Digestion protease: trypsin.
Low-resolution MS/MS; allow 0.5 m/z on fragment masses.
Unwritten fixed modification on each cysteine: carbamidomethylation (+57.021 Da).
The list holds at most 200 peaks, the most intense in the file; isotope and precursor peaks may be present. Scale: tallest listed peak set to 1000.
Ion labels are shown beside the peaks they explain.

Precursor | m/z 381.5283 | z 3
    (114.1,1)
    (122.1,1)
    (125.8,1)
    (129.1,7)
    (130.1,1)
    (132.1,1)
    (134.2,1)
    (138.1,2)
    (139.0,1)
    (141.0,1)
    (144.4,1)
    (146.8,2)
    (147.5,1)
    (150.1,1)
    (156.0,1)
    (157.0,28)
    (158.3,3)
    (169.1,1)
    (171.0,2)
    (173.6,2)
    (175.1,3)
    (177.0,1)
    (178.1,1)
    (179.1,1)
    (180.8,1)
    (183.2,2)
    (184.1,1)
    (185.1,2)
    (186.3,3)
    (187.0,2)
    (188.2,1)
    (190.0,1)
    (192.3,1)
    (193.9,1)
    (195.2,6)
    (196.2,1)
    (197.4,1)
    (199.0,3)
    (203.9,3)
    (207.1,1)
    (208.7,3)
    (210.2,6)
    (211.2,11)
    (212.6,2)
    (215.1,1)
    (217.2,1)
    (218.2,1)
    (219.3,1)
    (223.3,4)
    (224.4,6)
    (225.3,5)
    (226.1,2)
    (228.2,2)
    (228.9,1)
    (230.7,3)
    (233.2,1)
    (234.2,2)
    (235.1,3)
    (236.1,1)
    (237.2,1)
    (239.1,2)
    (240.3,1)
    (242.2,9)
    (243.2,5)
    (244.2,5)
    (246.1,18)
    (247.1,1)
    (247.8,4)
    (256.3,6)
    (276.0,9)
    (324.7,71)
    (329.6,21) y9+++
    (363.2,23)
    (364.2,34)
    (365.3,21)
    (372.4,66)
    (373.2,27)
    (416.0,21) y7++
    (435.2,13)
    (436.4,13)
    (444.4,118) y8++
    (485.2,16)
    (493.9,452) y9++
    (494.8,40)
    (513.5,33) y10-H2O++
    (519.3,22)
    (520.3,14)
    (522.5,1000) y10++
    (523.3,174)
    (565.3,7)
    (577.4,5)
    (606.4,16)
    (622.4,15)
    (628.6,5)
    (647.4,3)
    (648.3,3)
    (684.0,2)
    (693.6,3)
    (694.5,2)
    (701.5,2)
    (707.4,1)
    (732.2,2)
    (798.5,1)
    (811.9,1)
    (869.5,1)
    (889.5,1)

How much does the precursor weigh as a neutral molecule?
Taking the proton mass 1.00728 off the m/z and then multiplying by 3 gives 1141.563 Da.

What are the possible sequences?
{"VGVGHAGEW(kyn)AR": "probable"}

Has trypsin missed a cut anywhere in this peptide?
No, none.

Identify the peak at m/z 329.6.
mz=329.6; ion=y9+++; description=the last 9 residues (VGHAGEWAR), charge 3+